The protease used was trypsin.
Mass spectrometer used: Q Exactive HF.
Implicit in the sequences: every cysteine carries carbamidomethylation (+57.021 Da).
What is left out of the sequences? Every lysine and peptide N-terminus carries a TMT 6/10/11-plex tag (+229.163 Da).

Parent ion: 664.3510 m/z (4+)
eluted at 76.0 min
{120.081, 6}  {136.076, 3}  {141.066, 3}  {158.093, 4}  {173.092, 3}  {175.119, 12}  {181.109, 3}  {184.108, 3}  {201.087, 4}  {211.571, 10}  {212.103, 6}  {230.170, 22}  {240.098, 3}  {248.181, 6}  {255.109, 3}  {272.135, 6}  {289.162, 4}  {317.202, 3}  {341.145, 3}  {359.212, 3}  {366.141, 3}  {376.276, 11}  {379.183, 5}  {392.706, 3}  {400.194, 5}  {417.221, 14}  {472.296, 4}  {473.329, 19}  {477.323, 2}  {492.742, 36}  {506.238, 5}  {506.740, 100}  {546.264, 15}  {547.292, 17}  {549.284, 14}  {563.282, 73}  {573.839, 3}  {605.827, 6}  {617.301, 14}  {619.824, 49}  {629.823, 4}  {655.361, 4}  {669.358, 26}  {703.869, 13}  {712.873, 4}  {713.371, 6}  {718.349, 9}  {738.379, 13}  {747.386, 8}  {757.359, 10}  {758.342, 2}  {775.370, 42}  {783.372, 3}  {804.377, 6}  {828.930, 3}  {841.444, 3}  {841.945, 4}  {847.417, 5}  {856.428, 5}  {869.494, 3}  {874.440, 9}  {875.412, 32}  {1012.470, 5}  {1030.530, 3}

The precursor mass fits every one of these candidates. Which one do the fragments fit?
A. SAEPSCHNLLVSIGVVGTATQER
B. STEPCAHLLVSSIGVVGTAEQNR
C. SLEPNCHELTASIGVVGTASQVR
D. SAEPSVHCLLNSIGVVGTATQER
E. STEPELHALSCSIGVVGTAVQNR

Chosen: B (STEPCAHLLVSSIGVVGTAEQNR).

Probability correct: 0.99
Marked peaks: 175.119 (y1), 289.162 (y2), 417.221 (y3), 546.264 (y4), 617.301 (y5), 718.349 (y6), 775.370 (y7), 874.440 (y8), 1030.530 (y10), 317.202 (b1), 547.292 (b3), 804.377 (b5), 875.412 (b6), 1012.470 (b7), 506.740 (b7^2), 563.282 (b8^2), 619.824 (b9^2), 669.358 (b10^2), 712.873 (b11^2), 841.444 (b14^2), 158.093 (y1-17), 272.135 (y2-17), 400.194 (y3-17), 757.359 (y7-18), 758.342 (y7-17), 379.183 (y7-18^2), 856.428 (y8-18), 703.869 (b11-18^2), 747.386 (b12-18^2), 847.417 (a6), 173.092 (int. TA), 201.087 (int. AE), 230.170 (whole tag), 713.371 (b11^2 iso1), 841.945 (b14^2 iso1)